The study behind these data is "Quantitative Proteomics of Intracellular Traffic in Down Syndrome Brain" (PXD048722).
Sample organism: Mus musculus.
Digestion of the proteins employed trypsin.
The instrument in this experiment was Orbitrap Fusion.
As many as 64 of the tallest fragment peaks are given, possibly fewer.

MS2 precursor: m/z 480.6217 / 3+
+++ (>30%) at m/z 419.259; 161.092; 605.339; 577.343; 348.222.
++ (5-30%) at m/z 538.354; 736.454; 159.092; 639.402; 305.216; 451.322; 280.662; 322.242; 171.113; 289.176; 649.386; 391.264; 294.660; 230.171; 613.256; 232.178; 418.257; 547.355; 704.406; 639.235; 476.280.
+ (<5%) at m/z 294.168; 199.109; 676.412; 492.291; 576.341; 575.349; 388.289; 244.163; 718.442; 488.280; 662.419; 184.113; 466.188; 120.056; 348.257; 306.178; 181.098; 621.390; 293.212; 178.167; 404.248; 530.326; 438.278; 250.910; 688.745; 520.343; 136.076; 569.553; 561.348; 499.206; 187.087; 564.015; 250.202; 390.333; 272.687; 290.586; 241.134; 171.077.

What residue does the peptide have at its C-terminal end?
Lysine, written K.

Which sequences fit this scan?
[TMTpro]-NWVPTSK[TMTpro] (very high, 99%)

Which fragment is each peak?
- y1, 451.322
- y2, 538.354
- y3, 639.402
- y4, 736.454
- b1, 419.259
- b2, 605.339
- b3, 704.406
- y2-H2O, 520.343
- y3-H2O, 621.390
- y4-H2O, 718.442
- a1, 391.264
- a2, 577.343
- a3, 676.412
- internal PT-CO, 171.113
- internal PT-H2O, 181.098
- internal PT, 199.109
- imm W, 159.092
- whole tag, 305.216

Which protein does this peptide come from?
Homer protein homolog 1 (Homer1, Q9Z2Y3), residues 23 to 29.

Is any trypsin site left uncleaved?
No.

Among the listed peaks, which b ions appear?
b1, b2 and b3.

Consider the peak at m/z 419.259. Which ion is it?
Peak at m/z 419.259, assigned b1: the first residue (N), charge 1+.